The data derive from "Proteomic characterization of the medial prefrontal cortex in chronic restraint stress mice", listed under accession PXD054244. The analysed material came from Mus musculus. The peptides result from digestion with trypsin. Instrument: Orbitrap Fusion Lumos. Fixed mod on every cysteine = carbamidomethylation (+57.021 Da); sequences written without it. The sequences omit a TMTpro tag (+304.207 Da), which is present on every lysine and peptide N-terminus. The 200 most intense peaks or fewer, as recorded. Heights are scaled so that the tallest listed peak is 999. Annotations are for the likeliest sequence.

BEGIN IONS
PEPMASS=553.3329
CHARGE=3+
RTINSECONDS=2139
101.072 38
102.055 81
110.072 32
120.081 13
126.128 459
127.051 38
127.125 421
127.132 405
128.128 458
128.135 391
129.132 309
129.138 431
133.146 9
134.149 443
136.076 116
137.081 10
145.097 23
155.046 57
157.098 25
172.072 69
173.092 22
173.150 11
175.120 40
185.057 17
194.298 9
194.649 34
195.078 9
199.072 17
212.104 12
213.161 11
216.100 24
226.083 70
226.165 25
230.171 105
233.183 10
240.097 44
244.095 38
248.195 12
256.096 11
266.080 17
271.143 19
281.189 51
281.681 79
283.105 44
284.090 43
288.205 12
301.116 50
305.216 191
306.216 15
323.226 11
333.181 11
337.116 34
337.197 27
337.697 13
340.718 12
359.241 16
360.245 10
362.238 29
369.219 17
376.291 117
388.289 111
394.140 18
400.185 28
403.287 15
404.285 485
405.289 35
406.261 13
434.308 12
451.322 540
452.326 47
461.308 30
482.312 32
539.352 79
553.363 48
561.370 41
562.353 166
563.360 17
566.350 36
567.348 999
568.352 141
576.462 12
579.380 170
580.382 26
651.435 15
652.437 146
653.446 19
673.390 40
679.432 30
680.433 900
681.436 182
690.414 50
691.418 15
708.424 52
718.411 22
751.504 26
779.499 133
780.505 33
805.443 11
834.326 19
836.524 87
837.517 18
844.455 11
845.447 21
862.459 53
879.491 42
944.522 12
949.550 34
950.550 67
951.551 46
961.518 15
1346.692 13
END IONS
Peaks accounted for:
* 101.072 = immonium Q
* 102.055 = immonium E
* 126.128 = tag reporter
* 127.125 = tag reporter
* 127.132 = tag reporter
* 128.128 = tag reporter
* 128.135 = tag reporter
* 129.132 = tag reporter
* 129.138 = tag reporter
* 133.146 = tag reporter
* 134.149 = tag reporter
* 136.076 = immonium Y
* 137.081 = immonium Y iso1
* 157.098 = VG internal
* 172.072 = GN internal
* 213.161 = LV internal
* 216.100 = NE-CO internal
* 226.083 = NE-H2O internal
* 226.165 = y(1)++
* 244.095 = NE internal
* 271.143 = VGN internal
* 281.681 = y(2)-NH3++
* 283.105 = GNE-H2O internal
* 301.116 = GNE internal
* 305.216 = whole tag
* 306.216 = whole tag iso1
* 376.291 = a(1)
* 400.185 = VGNE internal
* 404.285 = b(1)
* 405.289 = b(1) iso1
* 451.322 = y(1)
* 452.326 = y(1) iso1
* 539.352 = a(2)
* 561.370 = y(2)-H2O
* 562.353 = y(2)-NH3
* 563.360 = y(2)-NH3 iso1
* 567.348 = b(2)
* 568.352 = b(2) iso1
* 579.380 = y(2)
* 580.382 = y(2) iso1
* 652.437 = a(3)
* 653.446 = a(3) iso1
* 680.433 = b(3)
* 681.436 = b(3) iso1
* 690.414 = y(3)-H2O
* 691.418 = y(3)-H2O iso1
* 708.424 = y(3)
* 751.504 = a(4)
* 779.499 = b(4)
* 780.505 = b(4) iso1
* 805.443 = y(4)-NH3
* 836.524 = b(5)
* 862.459 = y(5)-NH3
* 879.491 = y(5)
Candidate: VYLVGNEQK, probability 99%
PTMs: only the fixed ones; Calculated mass: 1656.9696 Da; Error: +4.4 ppm; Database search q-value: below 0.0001; Protein's organism: Mus musculus; Neutral mass: 1656.977 Da; Stretches of unproven order: none